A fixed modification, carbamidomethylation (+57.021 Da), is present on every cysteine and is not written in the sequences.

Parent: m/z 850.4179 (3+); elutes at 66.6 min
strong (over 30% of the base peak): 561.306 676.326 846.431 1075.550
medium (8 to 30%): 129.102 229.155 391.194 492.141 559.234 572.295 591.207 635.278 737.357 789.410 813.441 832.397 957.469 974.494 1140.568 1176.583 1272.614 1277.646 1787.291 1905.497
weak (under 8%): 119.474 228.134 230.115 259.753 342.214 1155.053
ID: VDKGTAGLAGTDGETTTQGLDGLSER (strong)
Elemental formula: C103H173N31O44 | Precursor mass error: +2.6 ppm | From protein: Fructose-bisphosphate aldolase B (aldob, Q8JH71) | Protein positions: 109-134 | Protein's organism: Danio rerio
Identified fragments: 230.12 is internal-TQ | 391.19 is y3+ | 561.31 is y5+ | 572.30 is b6+ | 676.33 is y6+ | 789.41 is y7+ | 813.44 is b9+ | 846.43 is y8+ | 957.47 is y9-NH3+ | 974.49 is y9+ | 1075.55 is y10+ | 1176.58 is y11+ | 1272.61 is b14+ | 1277.65 is y12+

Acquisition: Species sampled: Danio rerio. Sample details: material: gut; genotype: wild type. Peptides were generated by digestion with trypsin. The instrument was Orbitrap Exploris 480, and the fragmentation method was HCD.